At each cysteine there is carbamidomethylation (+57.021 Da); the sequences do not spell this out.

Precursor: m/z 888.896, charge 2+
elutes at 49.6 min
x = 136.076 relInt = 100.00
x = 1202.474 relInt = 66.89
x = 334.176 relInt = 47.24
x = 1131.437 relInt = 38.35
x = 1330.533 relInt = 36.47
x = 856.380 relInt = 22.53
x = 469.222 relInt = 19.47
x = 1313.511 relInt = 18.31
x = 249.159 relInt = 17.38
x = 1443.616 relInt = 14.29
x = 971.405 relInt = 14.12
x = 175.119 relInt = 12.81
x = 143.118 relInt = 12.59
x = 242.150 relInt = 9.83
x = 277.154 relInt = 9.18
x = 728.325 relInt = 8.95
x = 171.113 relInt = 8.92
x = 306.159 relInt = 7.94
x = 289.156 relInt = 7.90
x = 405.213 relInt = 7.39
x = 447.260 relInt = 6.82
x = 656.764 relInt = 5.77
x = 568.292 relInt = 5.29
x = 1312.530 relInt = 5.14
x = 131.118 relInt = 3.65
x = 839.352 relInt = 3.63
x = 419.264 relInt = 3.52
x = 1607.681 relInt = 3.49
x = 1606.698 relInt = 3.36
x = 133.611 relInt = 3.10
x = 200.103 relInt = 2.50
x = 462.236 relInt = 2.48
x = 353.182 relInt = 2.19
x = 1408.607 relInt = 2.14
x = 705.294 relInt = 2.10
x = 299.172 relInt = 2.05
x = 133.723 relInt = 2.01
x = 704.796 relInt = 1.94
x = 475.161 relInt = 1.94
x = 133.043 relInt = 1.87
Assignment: GIYLQACDQCVYMR
ID confidence: confident, 99%
Modified residues: only the fixed ones | Monoisotopic mass: 1775.7793 Da | Backbone bonds with an ion: 12 of 13 | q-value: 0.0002 | Observed mass: 1775.777 Da
Fragment ions: 175.12 = y1, 306.16 = y2, 469.22 = y3, 568.29 = y4, 728.33 = y5, 856.38 = y6, 971.41 = y7, 1131.44 = y8, 1202.47 = y9, 1330.53 = y10, 1443.62 = y11, 171.11 = b2, 334.18 = b3, 447.26 = b4, 839.35 = y6-NH3, 1312.53 = y10-H2O, 1313.51 = y10-NH3, 656.76 = y10-H2O(2+), 143.12 = a2, 419.26 = a4, 200.10 = internal QA, 242.15 = internal LQ, 249.16 = internal IY-CO, 277.15 = internal IY, 405.21 = internal YLQ, 475.16 = internal QACD, 133.04 = immonium C(cam), 136.08 = immonium Y

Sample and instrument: Proteins were cut into peptides with trypsin. Mass spectrometer: Orbitrap Exploris 480. Fragmentation method: HCD.